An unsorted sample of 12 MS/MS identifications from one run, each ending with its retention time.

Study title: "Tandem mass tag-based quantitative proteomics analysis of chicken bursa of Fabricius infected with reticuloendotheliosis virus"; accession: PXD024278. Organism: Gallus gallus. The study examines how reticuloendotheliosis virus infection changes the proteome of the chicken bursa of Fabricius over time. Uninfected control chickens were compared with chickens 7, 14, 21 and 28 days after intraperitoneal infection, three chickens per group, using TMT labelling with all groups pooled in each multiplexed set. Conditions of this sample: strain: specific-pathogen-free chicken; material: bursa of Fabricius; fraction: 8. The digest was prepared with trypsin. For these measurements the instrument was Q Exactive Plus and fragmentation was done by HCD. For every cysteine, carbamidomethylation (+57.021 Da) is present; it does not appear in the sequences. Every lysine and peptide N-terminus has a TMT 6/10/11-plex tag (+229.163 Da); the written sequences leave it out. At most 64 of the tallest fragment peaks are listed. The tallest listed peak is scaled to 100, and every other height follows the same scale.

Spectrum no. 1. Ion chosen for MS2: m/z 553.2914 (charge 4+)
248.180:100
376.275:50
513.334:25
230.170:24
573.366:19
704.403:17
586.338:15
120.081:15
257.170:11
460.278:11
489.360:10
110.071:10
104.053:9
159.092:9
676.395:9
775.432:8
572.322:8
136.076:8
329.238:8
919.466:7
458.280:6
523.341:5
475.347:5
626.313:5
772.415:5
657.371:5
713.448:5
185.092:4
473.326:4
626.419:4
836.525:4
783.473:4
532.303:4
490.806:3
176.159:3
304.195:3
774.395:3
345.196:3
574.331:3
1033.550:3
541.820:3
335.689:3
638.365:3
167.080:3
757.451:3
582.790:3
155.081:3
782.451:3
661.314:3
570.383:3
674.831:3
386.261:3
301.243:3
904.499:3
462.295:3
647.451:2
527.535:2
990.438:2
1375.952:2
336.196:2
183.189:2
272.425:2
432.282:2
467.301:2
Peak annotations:
- 376.28: y1
- 513.33: y2
- 257.17: y2^2
- 676.40: y3
- 904.50: y5
- 1033.55: y6
- 626.31: y8^2
- 329.24: b1
- 460.28: b2
- 573.37: b3
- 704.40: b4
- 775.43: b5
- 301.24: a1
- 432.28: a2
- 104.05: immonium M
- 110.07: immonium H
- 136.08: immonium Y
- 230.17: intact tag
Suggested sequence: VMLMASPSMEDLYHK
How sure: confident, 99%
Probably co-isolated: DLQWLNTEGPISLHK/4 at m/z 553.07, with b2 458.28, b3 586.34, y3 626.42, y4 713.45, b4 772.42
tR = 29.2 min

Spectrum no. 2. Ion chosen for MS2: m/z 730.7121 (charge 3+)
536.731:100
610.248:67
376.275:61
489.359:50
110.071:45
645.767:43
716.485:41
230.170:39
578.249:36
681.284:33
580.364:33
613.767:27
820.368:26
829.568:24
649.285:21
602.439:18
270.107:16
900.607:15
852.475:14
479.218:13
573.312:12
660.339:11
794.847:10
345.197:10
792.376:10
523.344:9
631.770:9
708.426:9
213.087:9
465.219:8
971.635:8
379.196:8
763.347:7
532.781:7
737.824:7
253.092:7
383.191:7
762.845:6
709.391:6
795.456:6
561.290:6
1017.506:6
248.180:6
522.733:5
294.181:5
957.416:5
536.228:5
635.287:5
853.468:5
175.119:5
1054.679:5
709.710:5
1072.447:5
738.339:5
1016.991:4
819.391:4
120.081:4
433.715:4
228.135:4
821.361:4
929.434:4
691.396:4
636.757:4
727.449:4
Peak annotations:
- 376.28: y1
- 489.36: y2
- 602.44: y3
- 716.49: y4
- 829.57: y5
- 900.61: y6
- 971.64: y7
- 345.20: b1
- 573.31: b3
- 660.34: b4
- 820.37: b5
- 479.22: b6^2
- 1072.45: b7
- 536.73: b7^2
- 610.25: b8^2
- 645.77: b9^2
- 681.28: b10^2
- 737.82: b11^2
- 794.85: b12^2
- 1054.68: y8-64
- 636.76: b9-18^2
- 792.38: a5
- 228.14: int LN
- 253.09: int HD
- 110.07: immonium H
- 230.17: intact tag
Suggested sequence: DVESCHDM[Oxidation]AALNILK
How sure: confident, 99%
tR = 23.1 min

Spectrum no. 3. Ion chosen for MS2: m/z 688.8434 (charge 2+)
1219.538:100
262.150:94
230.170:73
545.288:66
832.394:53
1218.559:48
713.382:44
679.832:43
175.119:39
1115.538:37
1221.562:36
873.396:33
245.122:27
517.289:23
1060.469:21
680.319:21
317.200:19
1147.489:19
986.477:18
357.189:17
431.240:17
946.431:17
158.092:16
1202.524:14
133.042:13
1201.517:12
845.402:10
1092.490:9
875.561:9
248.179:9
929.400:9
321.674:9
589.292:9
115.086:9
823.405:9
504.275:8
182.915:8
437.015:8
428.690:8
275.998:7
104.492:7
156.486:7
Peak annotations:
- 175.12: y1
- 262.15: y2
- 504.28: y4
- 832.39: y7
- 946.43: y8
- 1060.47: y9
- 317.20: b1
- 431.24: b2
- 545.29: b3
- 713.38: b5
- 873.40: b6
- 986.48: b7
- 1115.54: b8
- 158.09: y1-17
- 245.12: y2-17
- 929.40: y8-17
- 517.29: a3
- 679.83: prec-18^2
- 680.32: prec-17^2
- 133.04: immonium C(cam)
- 230.17: intact tag
Suggested sequence: SNNPACLESR
How sure: confident, 99%
tR = 11.0 min

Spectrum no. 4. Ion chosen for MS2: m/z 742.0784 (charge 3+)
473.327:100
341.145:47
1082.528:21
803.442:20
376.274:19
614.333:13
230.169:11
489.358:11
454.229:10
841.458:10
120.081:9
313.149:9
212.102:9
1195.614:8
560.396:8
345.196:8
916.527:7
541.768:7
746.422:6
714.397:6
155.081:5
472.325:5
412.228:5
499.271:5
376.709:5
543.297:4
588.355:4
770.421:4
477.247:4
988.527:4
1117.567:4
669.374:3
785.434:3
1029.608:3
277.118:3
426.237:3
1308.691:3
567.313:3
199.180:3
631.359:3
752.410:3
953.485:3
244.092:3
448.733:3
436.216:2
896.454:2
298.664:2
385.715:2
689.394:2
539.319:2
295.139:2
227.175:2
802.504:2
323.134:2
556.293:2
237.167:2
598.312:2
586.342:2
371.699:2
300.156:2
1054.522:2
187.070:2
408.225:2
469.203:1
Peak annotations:
- 376.27: y1
- 473.33: y2
- 237.17: y2^2
- 588.36: y3
- 689.39: y4
- 746.42: y5
- 803.44: y6
- 916.53: y7
- 1029.61: y8
- 345.20: b1
- 543.30: b3
- 614.33: b4
- 953.49: b8
- 1082.53: b9
- 1195.61: b10
- 1308.69: b11
- 785.43: y6-18
- 586.34: a4
- 155.08: int PG
- 187.07: int GE
- 199.18: int LL-28
- 212.10: int PGG
- 227.18: int LL
- 244.09: int GGE
- 300.16: int GEL
- 341.15: int PGGE
- 454.23: int PGGEL
- 567.31: int PGGELL
- 230.17: intact tag
Suggested sequence: DPTAQPGGELLLGGTDPK
How sure: confident, 99%
tR = 26.3 min

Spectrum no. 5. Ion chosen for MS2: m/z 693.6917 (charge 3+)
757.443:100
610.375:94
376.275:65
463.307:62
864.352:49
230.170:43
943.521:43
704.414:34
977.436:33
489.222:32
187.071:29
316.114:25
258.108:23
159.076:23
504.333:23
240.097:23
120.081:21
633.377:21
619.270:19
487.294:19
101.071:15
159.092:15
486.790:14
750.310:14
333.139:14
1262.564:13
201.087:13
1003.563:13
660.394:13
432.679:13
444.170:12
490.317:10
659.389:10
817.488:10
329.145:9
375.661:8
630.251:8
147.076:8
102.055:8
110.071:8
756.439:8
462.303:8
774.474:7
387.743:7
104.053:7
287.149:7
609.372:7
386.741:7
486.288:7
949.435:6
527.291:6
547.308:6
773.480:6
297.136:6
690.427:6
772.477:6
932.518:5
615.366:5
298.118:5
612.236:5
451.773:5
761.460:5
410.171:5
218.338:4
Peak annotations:
- 376.28: y1
- 504.33: y2
- 633.38: y3
- 704.41: y4
- 817.49: y5
- 932.52: y6
- 1003.56: y7
- 619.27: b3
- 750.31: b4
- 864.35: b5
- 977.44: b6
- 1262.56: b9
- 615.37: y3-18
- 949.44: a6
- 329.15: int AEQ
- 101.07: immonium Q
- 102.06: immonium E
- 104.05: immonium M
- 230.17: intact tag
Suggested sequence: DCNMNLVADIAEQK
How sure: confident, 99%
tR = 28.5 min

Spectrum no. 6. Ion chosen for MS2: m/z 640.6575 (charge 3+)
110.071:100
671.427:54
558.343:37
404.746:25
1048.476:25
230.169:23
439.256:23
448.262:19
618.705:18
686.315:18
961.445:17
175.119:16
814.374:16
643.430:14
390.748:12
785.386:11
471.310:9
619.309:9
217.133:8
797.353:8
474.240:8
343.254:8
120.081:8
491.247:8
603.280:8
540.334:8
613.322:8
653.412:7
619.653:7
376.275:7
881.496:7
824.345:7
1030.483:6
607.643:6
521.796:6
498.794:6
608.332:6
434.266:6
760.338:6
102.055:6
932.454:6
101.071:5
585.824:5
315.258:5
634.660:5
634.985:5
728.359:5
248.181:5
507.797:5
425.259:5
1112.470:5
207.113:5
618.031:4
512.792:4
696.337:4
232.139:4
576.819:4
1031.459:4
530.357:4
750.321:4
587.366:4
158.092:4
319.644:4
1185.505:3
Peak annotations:
- 175.12: y1
- 474.24: y4
- 603.28: y5
- 750.32: y6
- 1112.47: y9
- 343.25: b1
- 471.31: b2
- 558.34: b3
- 671.43: b4
- 404.75: b5^2
- 448.26: b6^2
- 521.80: b7^2
- 585.82: b8^2
- 158.09: y1-17
- 686.32: y6-64
- 814.37: y7-64
- 961.45: y8-64
- 1048.48: y9-64
- 540.33: b3-18
- 653.41: b4-18
- 439.26: b6-18^2
- 512.79: b7-18^2
- 576.82: b8-18^2
- 315.26: a1
- 643.43: a4
- 634.99: prec-17^3
- 101.07: immonium Q
- 102.06: immonium E
- 110.07: immonium H
- 120.08: immonium F
- 230.17: intact tag
Suggested sequence: IQSLHSFQM[Oxidation]ENANR
How sure: confident, 99%
tR = 16.6 min

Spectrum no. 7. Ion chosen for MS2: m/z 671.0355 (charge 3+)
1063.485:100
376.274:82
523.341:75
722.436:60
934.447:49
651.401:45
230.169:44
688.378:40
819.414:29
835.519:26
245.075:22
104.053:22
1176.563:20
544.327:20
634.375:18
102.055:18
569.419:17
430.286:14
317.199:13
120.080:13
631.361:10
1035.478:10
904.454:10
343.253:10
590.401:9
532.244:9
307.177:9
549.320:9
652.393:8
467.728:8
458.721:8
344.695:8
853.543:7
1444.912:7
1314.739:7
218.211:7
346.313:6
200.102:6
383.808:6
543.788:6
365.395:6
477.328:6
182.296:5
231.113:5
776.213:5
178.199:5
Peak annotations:
- 376.27: y1
- 523.34: y2
- 651.40: y3
- 722.44: y4
- 835.52: y5
- 317.20: b1
- 430.29: b2
- 544.33: b3
- 631.36: b4
- 688.38: b5
- 819.41: b6
- 934.45: b7
- 1063.49: b8
- 1176.56: b9
- 634.38: y3-17
- 200.10: int AQ
- 245.08: int DE
- 102.06: immonium E
- 104.05: immonium M
- 120.08: immonium F
- 230.17: intact tag
Suggested sequence: SLNSGMDEILAQFK
How sure: confident, 99%
tR = 33.6 min

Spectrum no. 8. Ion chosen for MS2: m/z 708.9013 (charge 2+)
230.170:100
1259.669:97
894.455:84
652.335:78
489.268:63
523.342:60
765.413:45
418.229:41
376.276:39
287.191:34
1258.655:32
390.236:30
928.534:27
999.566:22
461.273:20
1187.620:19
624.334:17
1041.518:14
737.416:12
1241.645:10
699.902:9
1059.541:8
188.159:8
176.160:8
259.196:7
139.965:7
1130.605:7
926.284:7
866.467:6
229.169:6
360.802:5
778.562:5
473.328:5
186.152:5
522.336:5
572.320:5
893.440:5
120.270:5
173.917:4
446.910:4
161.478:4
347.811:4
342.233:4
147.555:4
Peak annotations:
- 376.28: y1
- 523.34: y2
- 928.53: y5
- 999.57: y6
- 1130.61: y7
- 287.19: b1
- 418.23: b2
- 489.27: b3
- 652.34: b4
- 765.41: b5
- 894.46: b6
- 1041.52: b7
- 259.20: a1
- 390.24: a2
- 461.27: a3
- 624.33: a4
- 737.42: a5
- 866.47: a6
- 699.90: prec-18^2
- 230.17: intact tag
Suggested sequence: GMAYIEFK
How sure: confident, 99%
tR = 27.1 min

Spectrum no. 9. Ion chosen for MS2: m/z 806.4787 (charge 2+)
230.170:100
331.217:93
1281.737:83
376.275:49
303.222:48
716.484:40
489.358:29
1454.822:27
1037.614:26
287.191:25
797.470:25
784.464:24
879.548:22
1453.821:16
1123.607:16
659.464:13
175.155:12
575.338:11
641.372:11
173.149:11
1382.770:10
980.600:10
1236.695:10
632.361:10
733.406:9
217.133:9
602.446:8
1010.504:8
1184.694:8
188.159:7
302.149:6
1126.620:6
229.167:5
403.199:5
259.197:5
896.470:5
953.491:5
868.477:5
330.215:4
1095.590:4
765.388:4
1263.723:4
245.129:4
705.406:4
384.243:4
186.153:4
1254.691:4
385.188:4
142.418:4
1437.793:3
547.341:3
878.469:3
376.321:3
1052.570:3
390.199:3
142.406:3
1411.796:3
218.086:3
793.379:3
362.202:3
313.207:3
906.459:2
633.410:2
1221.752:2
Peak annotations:
- 376.28: y1
- 489.36: y2
- 602.45: y3
- 659.46: y4
- 716.48: y5
- 879.55: y6
- 980.60: y7
- 1037.61: y8
- 1184.69: y9
- 1281.74: y10
- 641.37: y10^2
- 331.22: b1
- 575.34: b3
- 632.36: b4
- 733.41: b5
- 896.47: b6
- 953.49: b7
- 1010.50: b8
- 1263.72: y10-18
- 303.22: a1
- 547.34: a3
- 868.48: a6
- 797.47: prec-18^2
- 217.13: int PF-28
- 245.13: int PF
- 302.15: int PFG
- 403.20: int PFGT
- 230.17: intact tag
Suggested sequence: TPFGTYGGLLK
How sure: confident, 99%
tR = 29.3 min

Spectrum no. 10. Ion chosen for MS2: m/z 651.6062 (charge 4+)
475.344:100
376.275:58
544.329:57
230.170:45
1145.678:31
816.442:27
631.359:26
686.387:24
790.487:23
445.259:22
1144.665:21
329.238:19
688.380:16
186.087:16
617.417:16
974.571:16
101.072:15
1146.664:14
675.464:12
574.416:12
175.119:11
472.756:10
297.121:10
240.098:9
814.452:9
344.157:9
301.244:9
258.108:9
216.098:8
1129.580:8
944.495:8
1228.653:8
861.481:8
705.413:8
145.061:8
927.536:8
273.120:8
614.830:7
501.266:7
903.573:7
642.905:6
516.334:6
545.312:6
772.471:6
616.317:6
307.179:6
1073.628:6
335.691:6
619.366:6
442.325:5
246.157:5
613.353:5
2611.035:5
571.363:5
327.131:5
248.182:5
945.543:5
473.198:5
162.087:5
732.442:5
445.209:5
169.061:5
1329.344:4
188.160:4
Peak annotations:
- 376.28: y1
- 475.34: y2
- 574.42: y3
- 675.46: y4
- 790.49: y5
- 903.57: y6
- 445.26: b3
- 544.33: b4
- 631.36: b5
- 688.38: b6
- 816.44: b7
- 944.50: b8
- 1129.58: b10
- 1228.65: b11
- 772.47: y5-18
- 613.35: b5-18
- 516.33: a4
- 145.06: int SG
- 186.09: int GQ
- 216.10: int SQ
- 240.10: int QE-18
- 258.11: int QE
- 273.12: int SGQ
- 344.16: int SQQ
- 473.20: int SQQE
- 101.07: immonium Q
- 230.17: intact tag
Suggested sequence: GSAVSGQQGQVSQQEIDTVVK
How sure: confident, 99%
tR = 21.1 min

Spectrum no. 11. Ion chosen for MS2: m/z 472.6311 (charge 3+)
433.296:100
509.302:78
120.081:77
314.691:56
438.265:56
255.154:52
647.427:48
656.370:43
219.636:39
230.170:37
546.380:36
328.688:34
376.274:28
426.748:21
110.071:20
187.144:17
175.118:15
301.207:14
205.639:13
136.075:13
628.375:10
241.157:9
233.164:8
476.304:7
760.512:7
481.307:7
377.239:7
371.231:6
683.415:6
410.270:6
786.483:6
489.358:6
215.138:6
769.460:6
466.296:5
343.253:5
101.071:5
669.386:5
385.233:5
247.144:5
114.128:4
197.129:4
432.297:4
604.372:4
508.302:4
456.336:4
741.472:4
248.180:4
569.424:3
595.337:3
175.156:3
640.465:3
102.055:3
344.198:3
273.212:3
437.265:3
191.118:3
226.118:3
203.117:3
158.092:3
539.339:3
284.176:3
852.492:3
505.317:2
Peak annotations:
- 376.27: y1
- 433.30: y2
- 546.38: y3
- 647.43: y4
- 760.51: y5
- 301.21: b1
- 438.27: b2
- 219.64: b2^2
- 509.30: b3
- 255.15: b3^2
- 656.37: b4
- 328.69: b4^2
- 769.46: b5
- 385.23: b5^2
- 852.49: b6-18
- 426.75: b6-18^2
- 273.21: a1
- 410.27: a2
- 481.31: a3
- 628.38: a4
- 187.14: int IT-28
- 197.13: int IT-18
- 215.14: int IT
- 110.07: immonium H
- 120.08: immonium F
- 230.17: intact tag
Suggested sequence: AHAFITLGK
How sure: confident, 99%
tR = 21.9 min

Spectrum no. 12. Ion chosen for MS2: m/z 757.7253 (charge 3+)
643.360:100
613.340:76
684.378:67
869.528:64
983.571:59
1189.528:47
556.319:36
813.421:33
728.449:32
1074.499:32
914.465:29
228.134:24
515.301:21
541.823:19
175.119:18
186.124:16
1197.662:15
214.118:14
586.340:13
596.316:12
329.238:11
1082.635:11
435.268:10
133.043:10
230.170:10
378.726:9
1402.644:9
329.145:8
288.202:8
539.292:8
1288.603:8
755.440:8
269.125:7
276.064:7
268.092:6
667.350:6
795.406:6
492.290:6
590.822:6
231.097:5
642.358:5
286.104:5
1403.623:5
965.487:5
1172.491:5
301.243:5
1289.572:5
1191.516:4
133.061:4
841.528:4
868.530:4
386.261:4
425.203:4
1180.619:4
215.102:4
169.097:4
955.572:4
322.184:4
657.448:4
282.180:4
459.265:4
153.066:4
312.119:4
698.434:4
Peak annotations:
- 175.12: y1
- 288.20: y2
- 459.27: y4
- 556.32: y5
- 613.34: y6
- 684.38: y7
- 813.42: y8
- 914.47: y9
- 1074.50: y10
- 1189.53: y11
- 1288.60: y12
- 1402.64: y13
- 329.24: b1
- 386.26: b2
- 515.30: b3
- 586.34: b4
- 643.36: b5
- 869.53: b7
- 983.57: b8
- 1082.64: b9
- 1197.66: b10
- 539.29: y5-17
- 596.32: y6-17
- 667.35: y7-17
- 795.41: y8-18
- 1172.49: y11-17
- 301.24: a1
- 841.53: a7
- 955.57: a8
- 186.12: int NV-28
- 214.12: int NV
- 215.10: int VD
- 228.13: int LN
- 231.10: int TE
- 269.13: int PGN
- 276.06: int DC
- 329.15: int NVD
- 133.04: immonium C(cam)
- 230.17: intact tag
Suggested sequence: VGEAGLLNVDCTEAGPGNLR
How sure: confident, 99%
tR = 26.0 min